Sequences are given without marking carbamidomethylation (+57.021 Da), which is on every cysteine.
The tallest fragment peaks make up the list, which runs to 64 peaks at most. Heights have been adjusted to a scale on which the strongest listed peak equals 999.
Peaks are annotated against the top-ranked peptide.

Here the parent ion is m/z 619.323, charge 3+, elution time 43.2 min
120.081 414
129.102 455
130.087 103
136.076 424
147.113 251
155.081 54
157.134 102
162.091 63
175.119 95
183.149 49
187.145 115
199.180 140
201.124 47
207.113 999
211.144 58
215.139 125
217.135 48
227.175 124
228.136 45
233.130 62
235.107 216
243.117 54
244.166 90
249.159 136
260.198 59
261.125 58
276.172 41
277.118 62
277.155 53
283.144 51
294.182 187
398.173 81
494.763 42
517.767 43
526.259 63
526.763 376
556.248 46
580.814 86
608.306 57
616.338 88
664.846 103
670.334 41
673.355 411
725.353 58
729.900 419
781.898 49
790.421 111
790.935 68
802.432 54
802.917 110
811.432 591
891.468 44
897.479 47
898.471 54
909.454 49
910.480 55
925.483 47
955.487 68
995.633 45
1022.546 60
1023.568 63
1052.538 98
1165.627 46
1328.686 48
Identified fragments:
ion	m/z
y1	147.113
y2	294.182
y7	910.480
y8	1023.568
y9^2	580.814
y10^2	616.338
y11^2	673.355
y12^2	729.900
y13^2	811.432
b2	235.107
b3	398.173
b12^2	725.353
b13^2	781.898
y1-H2O	129.102
y1-NH3	130.087
y2-H2O	276.172
y2-NH3	277.155
y11-NH3	1328.686
y11-NH3^2	664.846
y13-H2O^2	802.432
y13-NH3^2	802.917
b10-H2O^2	608.306
a2	207.113
internal SL	201.124
internal IN	228.136
F immonium	120.081
Y immonium	136.076
Call: SFYINAHIRMESLFK, secure, 99%
PTMs: none
Monoisotopic mass: 1854.9451 Da
Cleavages seen: 10 of 14
Precursor neutral mass: 1854.947 Da
Stretches of unproven order: S1-F2, R9-S12

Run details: Experimental condition: run type: standard. Fragmentation was carried out by HCD. The peptides are synthetic standards.